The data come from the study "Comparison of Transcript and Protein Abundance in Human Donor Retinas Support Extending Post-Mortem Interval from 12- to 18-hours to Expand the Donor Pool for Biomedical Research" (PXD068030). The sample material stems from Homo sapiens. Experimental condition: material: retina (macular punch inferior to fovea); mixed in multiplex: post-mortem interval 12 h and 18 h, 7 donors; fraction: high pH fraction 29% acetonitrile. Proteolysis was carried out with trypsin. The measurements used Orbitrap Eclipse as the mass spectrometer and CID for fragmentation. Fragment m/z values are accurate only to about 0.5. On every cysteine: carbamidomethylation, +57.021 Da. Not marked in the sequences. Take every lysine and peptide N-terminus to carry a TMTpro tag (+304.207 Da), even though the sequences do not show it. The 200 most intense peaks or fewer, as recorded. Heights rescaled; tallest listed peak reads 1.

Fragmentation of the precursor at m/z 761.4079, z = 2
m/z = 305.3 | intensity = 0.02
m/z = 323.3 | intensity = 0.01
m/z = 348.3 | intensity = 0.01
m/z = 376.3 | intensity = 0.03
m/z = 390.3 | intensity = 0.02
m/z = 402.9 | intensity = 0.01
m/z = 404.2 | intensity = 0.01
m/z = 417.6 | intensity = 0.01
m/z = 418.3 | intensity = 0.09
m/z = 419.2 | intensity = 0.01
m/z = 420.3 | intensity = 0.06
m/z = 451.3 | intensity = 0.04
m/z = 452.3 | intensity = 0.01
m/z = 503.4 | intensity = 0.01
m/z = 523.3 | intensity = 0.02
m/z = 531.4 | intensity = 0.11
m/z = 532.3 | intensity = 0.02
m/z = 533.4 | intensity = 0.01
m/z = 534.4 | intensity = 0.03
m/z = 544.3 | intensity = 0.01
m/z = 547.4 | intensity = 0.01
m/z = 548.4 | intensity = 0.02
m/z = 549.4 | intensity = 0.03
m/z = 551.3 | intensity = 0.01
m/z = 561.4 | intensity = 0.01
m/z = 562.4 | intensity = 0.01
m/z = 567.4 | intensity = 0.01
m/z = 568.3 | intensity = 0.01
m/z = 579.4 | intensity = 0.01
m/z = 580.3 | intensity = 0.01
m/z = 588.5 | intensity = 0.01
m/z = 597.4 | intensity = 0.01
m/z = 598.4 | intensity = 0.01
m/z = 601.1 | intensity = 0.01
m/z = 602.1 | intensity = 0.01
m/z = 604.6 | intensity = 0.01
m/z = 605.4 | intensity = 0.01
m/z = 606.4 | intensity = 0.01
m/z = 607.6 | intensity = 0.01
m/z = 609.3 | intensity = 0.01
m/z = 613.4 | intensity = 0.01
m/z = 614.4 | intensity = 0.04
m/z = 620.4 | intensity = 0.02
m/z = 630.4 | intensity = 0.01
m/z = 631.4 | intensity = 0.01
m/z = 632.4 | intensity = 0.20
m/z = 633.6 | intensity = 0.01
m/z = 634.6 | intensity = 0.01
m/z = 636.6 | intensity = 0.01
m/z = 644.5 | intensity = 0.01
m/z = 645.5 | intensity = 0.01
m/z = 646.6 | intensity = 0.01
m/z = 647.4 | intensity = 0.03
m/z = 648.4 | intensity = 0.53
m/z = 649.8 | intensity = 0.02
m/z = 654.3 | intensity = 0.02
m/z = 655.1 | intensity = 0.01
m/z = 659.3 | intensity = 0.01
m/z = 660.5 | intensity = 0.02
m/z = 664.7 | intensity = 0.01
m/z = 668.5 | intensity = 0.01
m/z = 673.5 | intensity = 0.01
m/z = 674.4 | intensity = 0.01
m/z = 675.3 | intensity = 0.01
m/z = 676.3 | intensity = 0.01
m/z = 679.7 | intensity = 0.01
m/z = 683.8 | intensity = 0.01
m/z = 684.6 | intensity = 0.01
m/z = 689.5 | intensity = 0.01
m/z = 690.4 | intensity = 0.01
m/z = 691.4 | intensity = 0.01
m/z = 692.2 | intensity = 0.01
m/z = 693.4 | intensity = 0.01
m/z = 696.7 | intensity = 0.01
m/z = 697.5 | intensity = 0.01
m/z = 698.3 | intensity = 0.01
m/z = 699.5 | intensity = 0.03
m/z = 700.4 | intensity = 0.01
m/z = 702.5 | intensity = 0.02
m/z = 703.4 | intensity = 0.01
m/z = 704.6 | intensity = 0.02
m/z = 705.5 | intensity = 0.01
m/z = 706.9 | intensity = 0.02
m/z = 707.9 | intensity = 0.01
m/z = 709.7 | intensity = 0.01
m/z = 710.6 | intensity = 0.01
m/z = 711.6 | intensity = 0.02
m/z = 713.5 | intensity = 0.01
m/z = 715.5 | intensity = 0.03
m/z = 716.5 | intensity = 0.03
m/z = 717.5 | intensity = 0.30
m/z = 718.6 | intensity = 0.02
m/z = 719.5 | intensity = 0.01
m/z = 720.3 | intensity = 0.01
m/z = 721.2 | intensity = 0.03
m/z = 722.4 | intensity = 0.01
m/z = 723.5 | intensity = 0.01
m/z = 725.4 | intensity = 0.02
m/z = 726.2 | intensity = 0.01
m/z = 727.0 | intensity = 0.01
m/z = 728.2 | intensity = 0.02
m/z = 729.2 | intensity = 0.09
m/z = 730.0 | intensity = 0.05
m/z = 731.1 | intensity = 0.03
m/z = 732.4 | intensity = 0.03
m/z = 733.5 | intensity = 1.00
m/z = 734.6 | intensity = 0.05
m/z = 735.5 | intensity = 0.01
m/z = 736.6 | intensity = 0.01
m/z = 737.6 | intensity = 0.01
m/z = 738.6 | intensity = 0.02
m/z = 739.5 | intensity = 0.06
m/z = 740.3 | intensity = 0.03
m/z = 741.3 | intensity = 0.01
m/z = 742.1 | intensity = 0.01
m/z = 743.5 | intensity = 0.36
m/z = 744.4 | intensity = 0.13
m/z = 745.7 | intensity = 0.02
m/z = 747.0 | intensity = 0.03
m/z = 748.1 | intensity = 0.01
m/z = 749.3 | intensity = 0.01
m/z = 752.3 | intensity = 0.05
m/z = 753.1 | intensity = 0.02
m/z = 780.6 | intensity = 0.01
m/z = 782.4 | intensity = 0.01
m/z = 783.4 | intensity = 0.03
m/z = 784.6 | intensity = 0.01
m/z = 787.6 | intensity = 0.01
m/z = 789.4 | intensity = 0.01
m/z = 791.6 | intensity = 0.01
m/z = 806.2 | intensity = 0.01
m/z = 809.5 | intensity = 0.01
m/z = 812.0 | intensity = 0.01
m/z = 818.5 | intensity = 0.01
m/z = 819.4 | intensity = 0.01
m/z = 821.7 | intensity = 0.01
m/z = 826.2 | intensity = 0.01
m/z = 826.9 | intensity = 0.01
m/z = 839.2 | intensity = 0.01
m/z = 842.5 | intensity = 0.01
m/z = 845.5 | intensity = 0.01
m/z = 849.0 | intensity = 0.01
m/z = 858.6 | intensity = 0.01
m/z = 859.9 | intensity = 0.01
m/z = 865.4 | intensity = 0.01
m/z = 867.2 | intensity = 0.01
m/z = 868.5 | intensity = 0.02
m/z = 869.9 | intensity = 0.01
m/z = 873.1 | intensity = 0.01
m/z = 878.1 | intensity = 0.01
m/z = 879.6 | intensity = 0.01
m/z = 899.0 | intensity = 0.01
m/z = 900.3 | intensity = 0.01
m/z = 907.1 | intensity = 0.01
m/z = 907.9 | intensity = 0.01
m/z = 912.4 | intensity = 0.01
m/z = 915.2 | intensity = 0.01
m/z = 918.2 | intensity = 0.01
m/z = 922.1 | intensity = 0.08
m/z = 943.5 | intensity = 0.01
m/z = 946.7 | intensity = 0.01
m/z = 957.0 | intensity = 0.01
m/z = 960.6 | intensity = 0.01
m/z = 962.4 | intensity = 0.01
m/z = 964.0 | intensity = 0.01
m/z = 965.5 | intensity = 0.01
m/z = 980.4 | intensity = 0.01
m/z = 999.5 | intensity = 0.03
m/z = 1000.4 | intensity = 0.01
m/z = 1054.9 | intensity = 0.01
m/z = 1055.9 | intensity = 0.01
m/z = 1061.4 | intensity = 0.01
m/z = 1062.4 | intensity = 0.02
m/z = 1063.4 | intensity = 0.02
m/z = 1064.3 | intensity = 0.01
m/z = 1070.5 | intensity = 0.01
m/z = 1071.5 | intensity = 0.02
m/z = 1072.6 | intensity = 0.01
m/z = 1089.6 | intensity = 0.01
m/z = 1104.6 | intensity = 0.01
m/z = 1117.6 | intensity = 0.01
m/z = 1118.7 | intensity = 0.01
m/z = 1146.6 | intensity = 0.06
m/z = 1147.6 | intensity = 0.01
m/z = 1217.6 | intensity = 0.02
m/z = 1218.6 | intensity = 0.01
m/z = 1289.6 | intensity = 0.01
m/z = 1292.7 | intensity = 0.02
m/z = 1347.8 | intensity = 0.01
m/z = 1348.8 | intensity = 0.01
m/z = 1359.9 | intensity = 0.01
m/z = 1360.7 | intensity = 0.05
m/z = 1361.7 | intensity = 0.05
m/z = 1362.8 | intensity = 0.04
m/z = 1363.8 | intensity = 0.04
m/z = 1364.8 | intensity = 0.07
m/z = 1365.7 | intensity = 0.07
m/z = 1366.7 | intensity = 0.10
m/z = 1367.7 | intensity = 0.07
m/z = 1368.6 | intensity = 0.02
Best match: AFMECQK
Est. probability: 90%
Also possible: none found
Mods: only the fixed ones; Formula: C54[13C]14H110N12[15N]4O18S2; Calculated monoisotopic mass: 1520.7977 Da; Mass error: +2.4 ppm; Explained intensity: 7%; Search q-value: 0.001; Protein match: General transcription factor 3C polypeptide 1 (GTF3C1, Q12789); Neutral mass: 1520.801 Da
Marked peaks: 451.3 y1, 739.5 y3, 868.5 y4, 999.5 y5, 1146.6 y6, 376.3 b1, 523.3 b2, 654.3 b3, 783.4 b4, 1071.5 b6, 452.3 y1 isotope, 740.3 y3 isotope, 784.6 b4 isotope, 1000.4 y5 isotope, 1072.6 b6 isotope, 1147.6 y6 isotope